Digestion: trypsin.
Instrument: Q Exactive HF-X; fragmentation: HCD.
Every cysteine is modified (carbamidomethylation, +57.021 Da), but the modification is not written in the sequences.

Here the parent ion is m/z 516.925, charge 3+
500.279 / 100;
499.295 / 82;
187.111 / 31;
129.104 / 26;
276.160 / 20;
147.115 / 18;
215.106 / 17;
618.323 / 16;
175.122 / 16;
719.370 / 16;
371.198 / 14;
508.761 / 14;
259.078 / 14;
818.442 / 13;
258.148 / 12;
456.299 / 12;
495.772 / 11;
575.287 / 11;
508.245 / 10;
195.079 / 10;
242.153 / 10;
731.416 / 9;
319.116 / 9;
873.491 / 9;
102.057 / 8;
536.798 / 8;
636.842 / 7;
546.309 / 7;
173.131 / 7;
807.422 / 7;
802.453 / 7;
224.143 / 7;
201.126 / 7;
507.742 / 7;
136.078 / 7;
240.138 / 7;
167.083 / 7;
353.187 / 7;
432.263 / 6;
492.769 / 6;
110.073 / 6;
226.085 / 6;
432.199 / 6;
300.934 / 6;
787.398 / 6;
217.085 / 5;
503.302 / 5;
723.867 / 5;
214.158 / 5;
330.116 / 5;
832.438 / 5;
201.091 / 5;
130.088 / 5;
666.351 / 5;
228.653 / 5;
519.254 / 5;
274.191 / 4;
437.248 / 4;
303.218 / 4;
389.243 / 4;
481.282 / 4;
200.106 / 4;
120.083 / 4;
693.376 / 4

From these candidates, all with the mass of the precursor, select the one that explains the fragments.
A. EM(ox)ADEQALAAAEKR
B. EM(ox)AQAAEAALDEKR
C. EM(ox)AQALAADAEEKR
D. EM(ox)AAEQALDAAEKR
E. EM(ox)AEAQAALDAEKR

E, which is EM(ox)AEAQAALDAEKR. b and y ions matched in the spectrum: 5 for A, 6 for B, 4 for C, 8 for D and 11 for E.

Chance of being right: 0.99
What each peak is:
  102.057 a1
  175.122 y1
  259.078 b2-18
  303.218 y2
  330.116 b3-18
  432.263 y3
  437.248 y8^2
  492.769 y9-17^2
  503.302 y4
  536.798 y10^2
  618.323 y5
  636.842 y12^2
  731.416 y6
  802.453 y7
  873.491 y8